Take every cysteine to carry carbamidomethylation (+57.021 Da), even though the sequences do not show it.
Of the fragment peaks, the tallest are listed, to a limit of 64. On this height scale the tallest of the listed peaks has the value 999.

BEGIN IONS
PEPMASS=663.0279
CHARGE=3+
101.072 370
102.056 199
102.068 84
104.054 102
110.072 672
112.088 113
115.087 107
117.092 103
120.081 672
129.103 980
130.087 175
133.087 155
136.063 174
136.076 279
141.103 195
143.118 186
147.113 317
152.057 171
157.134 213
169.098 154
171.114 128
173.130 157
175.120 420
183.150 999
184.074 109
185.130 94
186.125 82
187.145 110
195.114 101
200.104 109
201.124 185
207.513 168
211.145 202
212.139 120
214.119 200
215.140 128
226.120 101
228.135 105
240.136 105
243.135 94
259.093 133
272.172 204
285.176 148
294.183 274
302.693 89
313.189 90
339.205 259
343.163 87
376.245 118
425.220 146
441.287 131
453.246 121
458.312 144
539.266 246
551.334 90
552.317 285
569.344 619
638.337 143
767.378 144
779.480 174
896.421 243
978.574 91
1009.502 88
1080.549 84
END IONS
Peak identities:
mz,ion
101.072,immonium Q
102.056,immonium E
104.054,immonium M
120.081,immonium F
129.103,y1-H2O
130.087,y1-NH3
147.113,y1
211.145,b2-NH3
212.139,b4-H2O++
285.176,b5++
294.183,y2
313.189,int VNV
339.205,int QPI
343.163,int EVN
425.220,y3
441.287,b4
539.266,y4
551.334,b5-H2O
552.317,b5-NH3
569.344,b5
638.337,y5
767.378,y6
779.480,b7
896.421,y7
978.574,b9
1009.502,y8
1080.549,y9
Putative IDs:
1) KVNVQPIQAIEEVNMFK (prob. 0.99)
Calculated mass: 1986.0608 Da
Mass error: +0.5 ppm
Share of listed intensity explained: 49%
Protein: Nascent polypeptide-associated complex subunit beta (npc-2, Q7SDU4)
Position in protein: 48-64
Taxon: Neurospora crassa
Precursor neutral mass: 1986.062 Da
Order taken from the database: K1-V4, P6-I7

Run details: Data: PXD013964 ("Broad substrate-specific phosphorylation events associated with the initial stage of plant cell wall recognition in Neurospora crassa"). The biological source of the sample is Neurospora crassa. The sample: strain: FGSC 2489; genotype: wild type; medium: Vogel's salts, pre-grown on 2% sucrose; treatment: cellobiose; dose: 0.5%; time: 2 minute; extract: IMAC phosphopeptide enrichment. Protease: trypsin. Instrument used: Q Exactive.